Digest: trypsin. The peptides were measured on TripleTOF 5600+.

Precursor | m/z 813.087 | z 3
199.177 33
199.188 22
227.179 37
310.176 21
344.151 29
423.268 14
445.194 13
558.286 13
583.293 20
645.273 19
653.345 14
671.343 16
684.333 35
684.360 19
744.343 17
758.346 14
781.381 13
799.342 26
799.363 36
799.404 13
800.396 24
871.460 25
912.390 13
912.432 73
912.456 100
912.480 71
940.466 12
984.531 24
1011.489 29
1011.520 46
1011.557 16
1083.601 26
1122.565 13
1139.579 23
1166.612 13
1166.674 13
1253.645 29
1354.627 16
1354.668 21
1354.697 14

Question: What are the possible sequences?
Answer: LLLTDDLEAVTNQVIDTC(cam)LYK, near certain

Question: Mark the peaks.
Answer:
- y7, 912.456
- y8, 1011.520
- b2, 227.179
- y6, 799.363
- y5, 684.333
- a2, 199.177
- b10, 1083.601
- b9, 984.531
- y9, 1139.579
- y11, 1354.668
- y2, 310.176
- y4, 583.293
- y3, 423.268
- b6-H2O, 653.345
- y9-NH3, 1122.565
- internal LTDD, 445.194
- b11-H2O, 1166.612

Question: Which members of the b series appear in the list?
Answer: b2, b9 and b10.

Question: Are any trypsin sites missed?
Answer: None present.

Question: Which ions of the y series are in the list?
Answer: y2, y3, y4, y5, y6, y7, y8, y9 and y11.

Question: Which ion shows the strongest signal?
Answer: m/z: 912.456 | Ion: y7 | Description: the last 7 residues (IDTCLYK), charge 1+